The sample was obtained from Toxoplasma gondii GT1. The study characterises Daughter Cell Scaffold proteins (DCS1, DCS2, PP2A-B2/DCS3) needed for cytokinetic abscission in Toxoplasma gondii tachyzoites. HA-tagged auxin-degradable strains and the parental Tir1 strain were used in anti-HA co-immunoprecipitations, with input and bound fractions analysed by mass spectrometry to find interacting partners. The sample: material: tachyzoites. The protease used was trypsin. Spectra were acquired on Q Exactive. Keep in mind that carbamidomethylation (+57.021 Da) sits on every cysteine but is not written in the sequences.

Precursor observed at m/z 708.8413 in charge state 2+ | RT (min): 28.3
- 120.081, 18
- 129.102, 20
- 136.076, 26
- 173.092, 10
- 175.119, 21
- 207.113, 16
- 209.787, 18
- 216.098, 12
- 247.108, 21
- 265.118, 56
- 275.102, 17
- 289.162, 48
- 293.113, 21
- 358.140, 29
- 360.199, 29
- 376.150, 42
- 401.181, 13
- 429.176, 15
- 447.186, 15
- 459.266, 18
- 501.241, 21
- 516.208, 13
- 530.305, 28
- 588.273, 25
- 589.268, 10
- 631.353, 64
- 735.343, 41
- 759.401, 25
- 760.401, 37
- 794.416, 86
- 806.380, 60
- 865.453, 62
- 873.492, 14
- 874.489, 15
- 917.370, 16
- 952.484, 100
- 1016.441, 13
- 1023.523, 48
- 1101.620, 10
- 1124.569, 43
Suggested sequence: EYTASAYTAVANR 0.99
Modified residues: none
Matched intensity: 61%
Backbone bonds with an ion: 11 of 12
Protein: Putative ARF1-directed GTPase-activating protein (TGGT1_225310, A0A125YW26)
Species: Toxoplasma gondii
Measured neutral mass: 1415.668 Da
Assigned peaks:
imm Y 136.076
int TA 173.092
y1 175.119
a2 265.118
b2-H2O 275.102
y2 289.162
b2 293.113
y3 360.199
b3-H2O 376.150
b4-H2O 447.186
y4 459.266
y5 530.305
y6 631.353
y7 794.416
y8 865.453
y9 952.484
y10 1023.523
y11 1124.569